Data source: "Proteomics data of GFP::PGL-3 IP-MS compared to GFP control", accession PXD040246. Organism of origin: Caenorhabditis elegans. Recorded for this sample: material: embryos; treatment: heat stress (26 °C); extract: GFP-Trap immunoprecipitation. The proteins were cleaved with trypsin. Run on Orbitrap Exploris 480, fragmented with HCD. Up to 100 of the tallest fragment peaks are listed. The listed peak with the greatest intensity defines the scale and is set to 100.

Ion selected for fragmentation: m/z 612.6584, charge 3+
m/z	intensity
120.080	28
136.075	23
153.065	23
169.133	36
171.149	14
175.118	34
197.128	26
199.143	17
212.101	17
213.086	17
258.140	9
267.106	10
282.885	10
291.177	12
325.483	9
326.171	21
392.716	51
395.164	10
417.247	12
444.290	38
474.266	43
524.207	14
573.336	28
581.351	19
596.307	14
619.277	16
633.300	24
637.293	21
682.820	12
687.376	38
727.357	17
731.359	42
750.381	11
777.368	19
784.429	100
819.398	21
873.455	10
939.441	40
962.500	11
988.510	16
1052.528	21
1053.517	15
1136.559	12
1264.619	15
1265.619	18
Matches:
- VVIHMM[+15.9949]PDLPNVGLER - 50%
- VVIHM[+15.9949]MPDLPNVGLER - 40%
Precursor neutral mass: 1834.953 Da
Peak annotations for the leading candidate: 171.15 -> a2, 175.12 -> y1, 199.14 -> b2, 212.10 -> internal PN, 213.09 -> internal PD, 326.17 -> internal PDL, 392.72 -> y7(2+), 417.25 -> y3, 474.27 -> y4, 573.34 -> y5, 687.38 -> y6, 727.36 -> b6, 784.43 -> y7, 819.40 -> y14(2+), 939.44 -> b8, 1052.53 -> b9